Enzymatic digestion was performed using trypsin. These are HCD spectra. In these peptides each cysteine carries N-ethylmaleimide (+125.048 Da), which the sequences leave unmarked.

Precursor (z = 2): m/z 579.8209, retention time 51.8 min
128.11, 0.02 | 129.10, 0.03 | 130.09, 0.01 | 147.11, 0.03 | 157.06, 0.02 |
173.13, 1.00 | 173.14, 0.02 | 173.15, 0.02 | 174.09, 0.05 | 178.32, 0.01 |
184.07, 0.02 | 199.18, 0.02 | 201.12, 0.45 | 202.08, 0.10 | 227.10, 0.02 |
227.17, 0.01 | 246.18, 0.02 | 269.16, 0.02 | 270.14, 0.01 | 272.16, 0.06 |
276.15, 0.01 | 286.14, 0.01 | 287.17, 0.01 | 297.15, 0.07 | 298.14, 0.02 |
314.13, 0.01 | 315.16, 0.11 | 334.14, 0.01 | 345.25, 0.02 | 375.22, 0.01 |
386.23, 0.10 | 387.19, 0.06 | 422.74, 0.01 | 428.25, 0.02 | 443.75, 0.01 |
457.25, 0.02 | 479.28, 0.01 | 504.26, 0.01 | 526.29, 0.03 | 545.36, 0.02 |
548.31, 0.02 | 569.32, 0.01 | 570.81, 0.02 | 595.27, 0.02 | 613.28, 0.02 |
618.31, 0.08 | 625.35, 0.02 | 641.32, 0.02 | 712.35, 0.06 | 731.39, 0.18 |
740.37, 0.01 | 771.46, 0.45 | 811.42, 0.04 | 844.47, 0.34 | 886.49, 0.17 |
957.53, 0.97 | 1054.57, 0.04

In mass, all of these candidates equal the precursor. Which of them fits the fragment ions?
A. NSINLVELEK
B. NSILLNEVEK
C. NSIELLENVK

(B)

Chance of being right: 99%
Marked peaks:
- 129.10: y1-H2O
- 130.09: y1-NH3
- 147.11: y1
- 174.09: a2
- 184.07: b2-H2O
- 202.08: b2
- 276.15: y2
- 287.17: a3
- 297.15: b3-H2O
- 298.14: b3-NH3
- 315.16: b3
- 375.22: y3
- 422.74: y7(2+)
- 428.25: b4
- 479.28: y8(2+)
- 504.26: y4
- 570.81: parent-H2O(2+)
- 618.31: y5
- 731.39: y6
- 844.47: y7
Likely also present: TVADPESLVVK (2+, m/z 579.32): b2 201.12, y2 246.18, b3 272.16, y3 345.25, b4 387.19, y5 545.36, b6 613.28, y7 771.46, y8 886.49, y9 957.53